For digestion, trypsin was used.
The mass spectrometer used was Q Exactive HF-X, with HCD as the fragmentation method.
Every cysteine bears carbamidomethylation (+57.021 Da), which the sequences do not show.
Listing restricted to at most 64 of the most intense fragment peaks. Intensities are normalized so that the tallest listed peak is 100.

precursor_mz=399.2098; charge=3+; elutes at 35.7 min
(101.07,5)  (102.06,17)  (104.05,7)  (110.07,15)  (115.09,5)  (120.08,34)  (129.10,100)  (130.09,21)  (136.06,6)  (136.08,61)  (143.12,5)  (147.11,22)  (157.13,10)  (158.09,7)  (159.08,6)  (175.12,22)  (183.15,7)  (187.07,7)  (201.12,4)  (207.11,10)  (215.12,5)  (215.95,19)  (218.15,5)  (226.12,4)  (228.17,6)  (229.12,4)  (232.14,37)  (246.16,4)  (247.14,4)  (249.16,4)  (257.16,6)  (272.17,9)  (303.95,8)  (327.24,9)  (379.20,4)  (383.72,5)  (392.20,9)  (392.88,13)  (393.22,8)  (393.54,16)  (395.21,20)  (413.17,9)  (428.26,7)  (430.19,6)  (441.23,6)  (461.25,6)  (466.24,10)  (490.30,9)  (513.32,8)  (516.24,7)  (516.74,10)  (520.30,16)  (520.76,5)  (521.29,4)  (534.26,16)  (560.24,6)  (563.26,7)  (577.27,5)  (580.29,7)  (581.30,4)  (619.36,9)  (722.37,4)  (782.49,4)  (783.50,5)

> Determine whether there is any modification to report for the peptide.
No modifications to list.

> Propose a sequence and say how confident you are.
KGEDFVKNMK (confidence 99%)

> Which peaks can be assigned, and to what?
129.10 → y(1)-H2O
120.08 → imm F
147.11 → y(1)
130.09 → y(1)-NH3
102.06 → imm E
534.26 → y(9)²⁺
393.54 → p-NH3³⁺
520.30 → y(4)
516.74 → b(9)-NH3²⁺
392.20 → y(3)
413.17 → b(4)-NH3
619.36 → y(5)
104.05 → imm M
560.24 → b(5)-NH3
430.19 → b(4)
441.23 → y(7)²⁺
383.72 → y(6)²⁺
577.27 → b(5)

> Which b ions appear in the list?
b4 and b5.

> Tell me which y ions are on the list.
y1, y3, y4, y5, y6, y7 and y9.